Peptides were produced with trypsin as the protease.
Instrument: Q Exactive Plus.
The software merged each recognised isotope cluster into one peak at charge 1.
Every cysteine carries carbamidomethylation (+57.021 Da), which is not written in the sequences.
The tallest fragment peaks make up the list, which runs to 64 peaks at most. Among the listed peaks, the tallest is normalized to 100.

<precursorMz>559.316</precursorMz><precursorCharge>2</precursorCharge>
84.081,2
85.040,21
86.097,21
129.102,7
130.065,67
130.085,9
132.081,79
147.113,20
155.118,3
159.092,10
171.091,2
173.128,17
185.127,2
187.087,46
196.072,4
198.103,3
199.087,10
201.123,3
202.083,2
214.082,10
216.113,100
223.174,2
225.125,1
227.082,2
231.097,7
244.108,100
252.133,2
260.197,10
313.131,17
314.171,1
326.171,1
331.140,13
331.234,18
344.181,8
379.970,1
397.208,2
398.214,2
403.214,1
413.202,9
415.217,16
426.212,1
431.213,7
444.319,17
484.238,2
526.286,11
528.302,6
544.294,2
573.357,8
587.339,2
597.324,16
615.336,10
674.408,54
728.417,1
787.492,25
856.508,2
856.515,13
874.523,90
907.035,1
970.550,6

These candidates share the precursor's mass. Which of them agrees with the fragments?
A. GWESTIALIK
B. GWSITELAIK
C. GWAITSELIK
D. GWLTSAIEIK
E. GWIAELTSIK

GWSITELAIK, candidate B.

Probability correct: 99%
Interpreted peaks: 147.11 y1, 260.20 y2, 331.23 y3, 444.32 y4, 573.36 y5, 674.41 y6, 787.49 y7, 874.52 y8, 244.11 b2, 331.14 b3, 129.10 y1-H2O, 130.09 y1-NH3, 856.52 y8-H2O, 313.13 b3-H2O, 426.21 b4-H2O, 216.11 a2, 173.13 internal SI-CO, 185.13 internal LA, 201.12 internal SI, 231.10 internal TE, 314.17 internal ELA, 326.17 internal ITE-H2O, 344.18 internal ITE, 415.22 internal TELA, 431.21 internal SITE, 84.08 K-NH3 immonium, 86.10 L/I immonium, 159.09 W immonium